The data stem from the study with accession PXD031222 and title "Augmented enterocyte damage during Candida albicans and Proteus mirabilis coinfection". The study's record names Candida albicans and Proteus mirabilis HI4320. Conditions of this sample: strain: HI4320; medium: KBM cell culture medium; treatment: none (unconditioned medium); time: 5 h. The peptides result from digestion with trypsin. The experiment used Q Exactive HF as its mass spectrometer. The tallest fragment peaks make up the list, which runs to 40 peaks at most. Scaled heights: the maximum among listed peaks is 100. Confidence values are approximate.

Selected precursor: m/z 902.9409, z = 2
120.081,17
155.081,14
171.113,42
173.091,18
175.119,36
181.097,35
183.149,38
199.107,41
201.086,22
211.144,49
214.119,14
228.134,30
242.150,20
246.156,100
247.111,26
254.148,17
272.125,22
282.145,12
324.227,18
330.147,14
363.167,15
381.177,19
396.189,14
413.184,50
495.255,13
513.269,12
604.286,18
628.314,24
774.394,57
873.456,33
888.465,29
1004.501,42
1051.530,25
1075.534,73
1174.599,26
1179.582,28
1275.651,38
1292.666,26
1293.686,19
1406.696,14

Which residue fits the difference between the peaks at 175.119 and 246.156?
Here the gap is 71.037, a match for alanine (A) with its residue mass of 71.037.

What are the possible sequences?
EAPTMTVAMVGLGWDAR (prob. 99%)

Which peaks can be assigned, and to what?
- internal VA, 171.113
- a2, 173.091
- y1, 175.119
- internal PT-H2O, 181.097
- internal PT, 199.107
- b2, 201.086
- internal GLG, 228.134
- y2, 246.156
- internal PTM, 330.147
- b4-H2O, 381.177
- y5, 604.286
- y7, 774.394
- y8, 873.456
- y9, 1004.501
- y10, 1075.534
- y11, 1174.599
- y12, 1275.651
- y13, 1406.696
Another precursor seems to contribute: EGLNVLQYFISTHGAR (2+), giving b5 513.269, y6 628.314, y8 888.465, y9 1051.530, y10 1179.582, y11 1292.666